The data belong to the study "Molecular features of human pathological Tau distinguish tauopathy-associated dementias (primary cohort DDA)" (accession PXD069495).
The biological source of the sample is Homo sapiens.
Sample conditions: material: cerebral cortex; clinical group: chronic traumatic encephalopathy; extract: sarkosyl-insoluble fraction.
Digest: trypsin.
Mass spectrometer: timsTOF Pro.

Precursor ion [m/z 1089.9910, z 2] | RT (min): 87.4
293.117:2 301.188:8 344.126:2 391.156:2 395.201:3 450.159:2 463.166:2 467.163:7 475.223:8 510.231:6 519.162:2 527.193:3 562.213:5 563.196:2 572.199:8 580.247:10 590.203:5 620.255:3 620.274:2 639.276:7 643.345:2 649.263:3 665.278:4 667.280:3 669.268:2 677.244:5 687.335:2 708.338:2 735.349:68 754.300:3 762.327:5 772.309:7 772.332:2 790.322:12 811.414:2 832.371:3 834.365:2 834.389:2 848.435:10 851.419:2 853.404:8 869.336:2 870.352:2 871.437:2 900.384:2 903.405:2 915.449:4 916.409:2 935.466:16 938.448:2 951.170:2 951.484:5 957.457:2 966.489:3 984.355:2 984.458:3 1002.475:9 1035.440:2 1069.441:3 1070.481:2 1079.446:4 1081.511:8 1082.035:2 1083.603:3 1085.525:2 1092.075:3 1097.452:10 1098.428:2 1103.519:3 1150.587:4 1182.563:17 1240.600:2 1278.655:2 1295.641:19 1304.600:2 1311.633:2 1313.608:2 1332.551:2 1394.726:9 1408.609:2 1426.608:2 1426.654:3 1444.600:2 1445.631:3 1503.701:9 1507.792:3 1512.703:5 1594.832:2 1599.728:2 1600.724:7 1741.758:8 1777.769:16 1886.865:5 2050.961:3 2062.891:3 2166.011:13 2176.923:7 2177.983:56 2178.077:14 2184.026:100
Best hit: EYC[+71.0371]ISSDDLFSLPYC[+71.0371]PGK (0.99)
Mods: propionamide on C3 and propionamide on C15 | Error: +1.1 ppm | Explained intensity: 24% | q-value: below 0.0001 | Source protein: Thioredoxin reductase 1, cytoplasmic (TXNRD1, Q16881) | Position in protein: 325-342 | Organism: Homo sapiens | Order not shown by the fragments: E1-Y2, P13-C15, P16-K18
Ion assignments: y3 at 301.188; y6 at 735.349; y7 at 848.435; y8 at 935.466; y13 at 1512.703; y14 at 1599.728; y16 at 1886.865; b2 at 293.117; b3 at 467.163; b4 at 580.247; b5 at 667.280; b6 at 754.300; b7 at 869.336; b8 at 984.355; b9 at 1097.452; b5-H2O at 649.263; b9-H2O at 1079.446; b12-H2O at 1426.608